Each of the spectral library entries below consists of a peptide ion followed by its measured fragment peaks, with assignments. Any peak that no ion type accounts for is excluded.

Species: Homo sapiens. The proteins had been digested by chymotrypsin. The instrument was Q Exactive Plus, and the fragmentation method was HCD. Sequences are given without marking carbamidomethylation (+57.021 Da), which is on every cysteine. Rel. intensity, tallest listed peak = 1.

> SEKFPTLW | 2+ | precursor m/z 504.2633
| 102.055 | 0.06 | immonium E
| 120.081 | 0.45 | immonium F
| 159.091 | 0.39 | immonium W
| 189.087 | 0.20 | a_2
| 205.097 | 1.00 | y_1
| 217.081 | 0.13 | b_2
| 294.180 | 0.10 | int(PTL-18)
| 312.191 | 0.11 | int(PTL)
| 318.180 | 0.20 | y_2
| 327.167 | 0.05 | b_3-18
| 345.176 | 0.12 | b_3
| 459.262 | 0.07 | int(FPTL)
| 492.244 | 0.31 | b_4
| 516.281 | 0.12 | y_4
| 663.351 | 0.05 | y_5
| 672.334 | 0.18 | b_6-18
| 690.344 | 0.14 | b_6
| 775.432 | 0.09 | a_7
| 785.416 | 0.10 | b_7-18
| 791.443 | 0.12 | y_6
| 803.423 | 0.13 | b_7
Estimated confidence: near certain

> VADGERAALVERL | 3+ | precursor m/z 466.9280
| 102.055 | 0.03 | immonium E
| 132.102 | 0.07 | y_1
| 143.118 | 0.35 | a_2
| 171.113 | 0.19 | b_2
| 271.177 | 0.03 | y_2-17
| 288.203 | 0.05 | y_2
| 417.245 | 0.03 | y_3
| 464.289 | 0.05 | y_8^2
| 516.312 | 0.05 | y_4
| 557.322 | 0.64 | y_10^2
| 606.327 | 0.03 | y_11-17^2
| 614.836 | 0.90 | y_11^2
| 629.401 | 0.04 | y_5
| 641.350 | 0.03 | y_12-18^2
| 650.354 | 1.00 | y_12^2
| 771.472 | 0.03 | y_7
| 883.460 | 0.02 | b_9
Estimated confidence: near certain

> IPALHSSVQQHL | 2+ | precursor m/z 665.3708
| 101.072 | 0.11 | immonium Q
| 110.072 | 0.92 | immonium H
| 132.102 | 0.07 | y_1
| 169.097 | 0.26 | int(PA)
| 183.149 | 0.13 | a_2
| 211.144 | 0.16 | b_2
| 251.150 | 0.18 | y_2-18
| 269.161 | 0.57 | y_2
| 282.181 | 0.52 | b_3
| 367.271 | 0.16 | a_4
| 380.191 | 0.11 | y_3-17
| 395.268 | 0.10 | b_4
| 419.239 | 0.15 | int(PALH)
| 459.232 | 0.08 | y_8-18^2
| 468.241 | 0.20 | y_8^2
| 504.327 | 0.10 | a_5
| 524.783 | 0.12 | y_9^2
| 525.277 | 0.08 | y_4
| 532.324 | 0.14 | b_5
| 560.297 | 0.07 | y_10^2
| 599.819 | 0.27 | b_11^2
| 608.826 | 1.00 | y_11^2
| 656.364 | 0.14 | precursor-18^2
| 711.378 | 0.14 | y_6
| 781.390 | 0.07 | y_7-17
| 798.412 | 0.42 | y_7
| 805.462 | 0.09 | b_8
| 933.515 | 0.14 | b_9
| 935.471 | 0.48 | y_8
| 1048.552 | 0.09 | y_9
| 1061.573 | 0.30 | b_10
| 1119.589 | 0.14 | y_10
Estimated confidence: very likely

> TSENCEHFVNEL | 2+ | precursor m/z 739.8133
| 102.055 | 0.54 | immonium E
| 110.071 | 0.25 | immonium H
| 120.081 | 0.48 | immonium F
| 132.102 | 0.48 | y_1
| 161.092 | 0.68 | a_2
| 171.076 | 0.49 | b_2-18
| 189.087 | 0.63 | b_2
| 199.071 | 0.24 | int(SE-18)
| 216.097 | 0.46 | int(EN-28)
| 217.082 | 0.13 | int(SE)
| 226.082 | 0.39 | int(EN-18)
| 243.133 | 1.00 | y_2-18
| 244.092 | 0.95 | int(EN)
| 261.144 | 0.12 | y_2
| 300.118 | 0.39 | b_3-18
| 358.159 | 0.15 | y_3-17
| 375.189 | 0.20 | y_3
| 600.743 | 0.15 | b_10-18^2
| 609.743 | 0.25 | b_10^2
| 858.293 | 0.31 | b_7
| 977.375 | 0.14 | a_8
| 1005.372 | 0.56 | b_8
| 1104.441 | 0.66 | b_9
| 1144.457 | 0.15 | y_9-17
| 1161.483 | 0.26 | y_9
| 1218.479 | 0.35 | b_10
| 1290.534 | 0.20 | y_10
| 1347.522 | 0.17 | b_11
Estimated confidence: near certain

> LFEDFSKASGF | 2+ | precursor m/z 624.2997
| 102.055 | 0.03 | immonium E
| 120.081 | 1.00 | immonium F
| 166.086 | 0.17 | y_1
| 198.123 | 0.02 | int(SK-18)
| 216.134 | 0.14 | int(SK)
| 223.107 | 0.09 | y_2
| 233.164 | 0.96 | a_2
| 235.107 | 0.02 | int(FS)
| 245.076 | 0.04 | int(ED)
| 249.123 | 0.10 | int(FE-28)
| 261.159 | 0.31 | b_2
| 263.103 | 0.02 | int(DF)
| 269.160 | 0.03 | int(SKA-18)
| 277.117 | 0.10 | int(FE)
| 287.171 | 0.02 | int(SKA)
| 350.134 | 0.02 | int(DFS)
| 363.203 | 0.04 | int(FSK)
| 374.135 | 0.02 | int(FED-18)
| 374.202 | 0.02 | int(SKAS)
| 392.144 | 0.11 | int(FED)
| 434.237 | 0.03 | int(FSKA)
| 479.174 | 0.03 | int(EDFS)
| 505.229 | 0.03 | b_4
| 509.271 | 0.12 | y_5
| 578.295 | 0.03 | y_6-18
| 596.303 | 0.17 | y_6
| 743.371 | 0.10 | y_7
| 858.398 | 0.14 | y_8
| 969.428 | 0.06 | y_9-18
| 987.439 | 0.18 | y_9
| 1134.507 | 0.04 | y_10
| 1135.509 | 0.04 | y_10 13C
Estimated confidence: near certain